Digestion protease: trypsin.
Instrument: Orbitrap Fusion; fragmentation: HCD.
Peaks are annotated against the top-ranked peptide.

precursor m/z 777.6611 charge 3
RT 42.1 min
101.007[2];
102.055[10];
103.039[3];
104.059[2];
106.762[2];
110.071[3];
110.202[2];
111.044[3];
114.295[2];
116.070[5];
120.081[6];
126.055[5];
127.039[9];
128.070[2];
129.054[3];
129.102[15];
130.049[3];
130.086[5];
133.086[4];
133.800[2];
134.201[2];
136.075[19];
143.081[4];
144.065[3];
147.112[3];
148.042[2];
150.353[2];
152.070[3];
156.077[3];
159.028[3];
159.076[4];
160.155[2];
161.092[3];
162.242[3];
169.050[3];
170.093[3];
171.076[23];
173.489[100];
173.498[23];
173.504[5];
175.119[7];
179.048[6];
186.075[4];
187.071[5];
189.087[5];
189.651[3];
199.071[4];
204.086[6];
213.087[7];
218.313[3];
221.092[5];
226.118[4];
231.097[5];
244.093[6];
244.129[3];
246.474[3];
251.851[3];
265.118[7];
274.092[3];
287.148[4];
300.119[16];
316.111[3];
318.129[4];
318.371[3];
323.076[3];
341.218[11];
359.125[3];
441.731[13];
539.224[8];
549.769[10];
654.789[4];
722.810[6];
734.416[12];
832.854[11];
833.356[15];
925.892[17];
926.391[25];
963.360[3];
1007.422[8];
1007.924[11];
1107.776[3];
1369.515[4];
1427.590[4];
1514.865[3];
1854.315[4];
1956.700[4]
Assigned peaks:
102.055  Imm-E
136.075  Imm-Y
161.092  a2
171.076  b2-H2O
175.119  y1
189.087  b2
244.093  int. GEG
300.119  b3-H2O
318.129  b3
441.731  y6++
539.224  y3-NH3
549.769  y8++
722.810  y11++
832.854  y13++
833.356  y13++ 13C
925.892  y15++
926.391  y15++ 13C
1007.422  y16++
1007.924  y16++ 13C
1427.590  y11-NH3
Candidate peptides:
1) STEYGEGYAC[Carbamidomethyl]DTDLRGW[Dioxidation]YR (confidence 35%)
Precursor neutral mass: 2329.961 Da